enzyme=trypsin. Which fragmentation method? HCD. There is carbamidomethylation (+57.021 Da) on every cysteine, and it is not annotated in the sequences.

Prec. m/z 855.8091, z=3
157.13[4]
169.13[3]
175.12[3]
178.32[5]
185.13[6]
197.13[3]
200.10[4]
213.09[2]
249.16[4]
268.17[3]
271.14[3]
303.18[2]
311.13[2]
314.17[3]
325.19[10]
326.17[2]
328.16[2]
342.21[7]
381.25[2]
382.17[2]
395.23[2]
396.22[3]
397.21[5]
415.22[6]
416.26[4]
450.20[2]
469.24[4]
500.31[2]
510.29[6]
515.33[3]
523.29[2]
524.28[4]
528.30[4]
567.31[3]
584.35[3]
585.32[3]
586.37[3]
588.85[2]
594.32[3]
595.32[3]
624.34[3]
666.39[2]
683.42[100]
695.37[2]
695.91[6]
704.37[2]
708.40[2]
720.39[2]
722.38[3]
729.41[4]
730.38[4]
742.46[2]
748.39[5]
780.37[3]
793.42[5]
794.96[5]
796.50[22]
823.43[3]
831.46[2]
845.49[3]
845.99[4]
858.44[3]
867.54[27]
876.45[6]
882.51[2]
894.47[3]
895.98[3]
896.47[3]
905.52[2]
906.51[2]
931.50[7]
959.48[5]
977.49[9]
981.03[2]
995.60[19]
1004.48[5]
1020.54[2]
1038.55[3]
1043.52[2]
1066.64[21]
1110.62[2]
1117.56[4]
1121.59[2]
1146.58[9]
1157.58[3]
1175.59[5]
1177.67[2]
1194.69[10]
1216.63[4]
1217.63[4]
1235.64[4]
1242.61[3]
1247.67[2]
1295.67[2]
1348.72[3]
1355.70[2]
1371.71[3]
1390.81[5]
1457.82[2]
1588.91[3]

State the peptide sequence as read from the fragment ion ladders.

The precursor at m/z 855.8091, charge 3+, has a neutral mass of 2564.405 Da.

From the C-terminus, the y series, with water plus one proton (19.018) as its origin:
y1 175.12: +156.10 = R
y? 303.18: +128.06 = a mass that would fit Q, or A + G
y? 416.26: +113.08 = L/I
y? 515.33: +99.07 = V
y? 586.37: +71.04 = A
y? 683.42: +97.05 = P
y? 796.50: +113.08 = L/I
y? 867.54: +71.04 = A
y? 995.60: +128.06 = Q
y? 1066.64: +71.04 = A
y? 1194.69: +128.05 = Q
y? 1390.81: +196.12 = a mass that would fit P + V
y? 1588.91: +198.10 = a mass that would fit P + T
End of the y ladder to MH+: 976.50 = a gap (residues unknown)

b series | from N-terminus | start H+ (1.007):
b2 185.13: +184.12 = a mass that would fit A + L/I
b3 314.17: +129.04 = E
b4 415.22: +101.05 = T
b5 528.30: +113.08 = L/I
b6 585.32: +57.02 = G
b7 748.39: +163.07 = Y
b8 876.45: +128.06 = Q
b9 977.49: +101.04 = T
b11 1175.59: +198.10 = a mass that would fit P + T
b13 1371.71: +196.12 = a mass that would fit P + V

Partial sequence: (184.12 Da)ETLGYQT(198.10 Da)(196.12 Da)QAQALPAVL(128.06 Da)R. Any L could be I.

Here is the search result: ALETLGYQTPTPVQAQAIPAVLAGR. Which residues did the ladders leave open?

AL accounts for the 184.12 gap (calc. 184.121).
PT accounts for the 198.10 gap (calc. 198.100).
PV accounts for the 196.12 gap (calc. 196.121).
AG accounts for the 128.06 gap (calc. 128.059).
Whole peptide: calculated 2564.396 Da, measured 2564.405.

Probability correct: 0.99
Annotation:
157.13 a2
169.13 int. PV-CO
175.12 y1
185.13 b2
197.13 int. PV
200.10 int. QA
268.17 int. PAV
271.14 int. AQA
303.18 y3
314.17 b3
325.19 int. PVQ
328.16 int. QAQ
342.21 y7(2+)
381.25 int. IPAV
395.23 int. PTPV
396.22 int. PVQA
397.21 b4-H2O
415.22 b4
416.26 y4
450.20 int. GYQT
500.31 a5
510.29 b5-H2O
515.33 y5
523.29 int. PTPVQ
524.28 int. PVQAQ
528.30 b5
567.31 b6-H2O
585.32 b6
586.37 y6
594.32 int. PTPVQA
595.32 int. PVQAQA
666.39 y7-NH3
683.42 y7
695.91 y14(2+)
720.39 a7
730.38 b7-H2O
748.39 b7
794.96 y16(2+)
796.50 y8
845.49 y17(2+)
845.99 y17(2+)+i
858.44 b8-H2O
867.54 y9
876.45 b8
959.48 b9-H2O
977.49 b9
995.60 y10
1066.64 y11
1157.58 b11-H2O
1175.59 b11
1177.67 y12-NH3
1194.69 y12
1247.67 y24(2+)
1371.71 b13
1390.81 y14
1588.91 y16